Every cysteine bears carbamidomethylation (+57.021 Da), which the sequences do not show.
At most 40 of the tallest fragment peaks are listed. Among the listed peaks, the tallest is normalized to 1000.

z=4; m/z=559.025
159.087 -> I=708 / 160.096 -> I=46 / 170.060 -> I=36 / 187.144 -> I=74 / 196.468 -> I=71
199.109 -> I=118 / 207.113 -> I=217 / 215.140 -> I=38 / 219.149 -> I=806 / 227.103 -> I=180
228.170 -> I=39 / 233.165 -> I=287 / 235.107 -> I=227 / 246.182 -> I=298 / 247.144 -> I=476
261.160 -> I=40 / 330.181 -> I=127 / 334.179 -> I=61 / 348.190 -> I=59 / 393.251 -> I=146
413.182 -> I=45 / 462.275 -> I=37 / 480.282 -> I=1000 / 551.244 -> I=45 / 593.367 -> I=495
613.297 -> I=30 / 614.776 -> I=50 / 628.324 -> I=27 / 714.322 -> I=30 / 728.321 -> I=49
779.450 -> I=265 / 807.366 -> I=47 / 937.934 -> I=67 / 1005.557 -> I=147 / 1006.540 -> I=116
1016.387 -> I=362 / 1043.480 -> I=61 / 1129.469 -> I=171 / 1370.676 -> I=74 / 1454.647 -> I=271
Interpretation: VFITDDATDLVPEWLSFVK with a calcium ion in place of two protons (+37.947 Da) (unlocalised) 90%
Source protein: Histidine kinase/HSP90-like ATPase domain-containing protein (SMACR_04445, A0A8S8ZWW4); Position in protein: 347-365
Peak annotations:
- 480.282: y4
- 219.149: a2
- 593.367: y5
- 247.144: b2
- 1016.387: b9
- 246.182: y2
- 233.165: int FI-CO
- 1454.647: b13
- 779.450: y6
- 235.107: int SF
- 207.113: int SF-CO
- 227.103: int PE
- 1129.469: b10
- 1005.557: y8
- 393.251: y3
- 330.181: int LSF-H2O
- 199.109: int PE-CO
- 187.144: int IT-CO
- 1370.676: y11
- 334.179: int SFV
- 348.190: int LSF
- 413.182: int PEW
- 261.160: int FI
- 228.170: y2-H2O
- 215.140: int IT
- 462.275: y4-H2O
- 613.297: int PEWLS

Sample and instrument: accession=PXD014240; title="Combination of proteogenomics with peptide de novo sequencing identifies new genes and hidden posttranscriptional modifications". The biological source of the sample is Sordaria macrospora. Sample details: strain: R19027 (wild type); genotype: wild type; genome: PRJNA391581; material: mycelium; time: 7 days; medium: BMM liquid medium; method: trypsin digestion, pH 8. Protein cleavage by trypsin.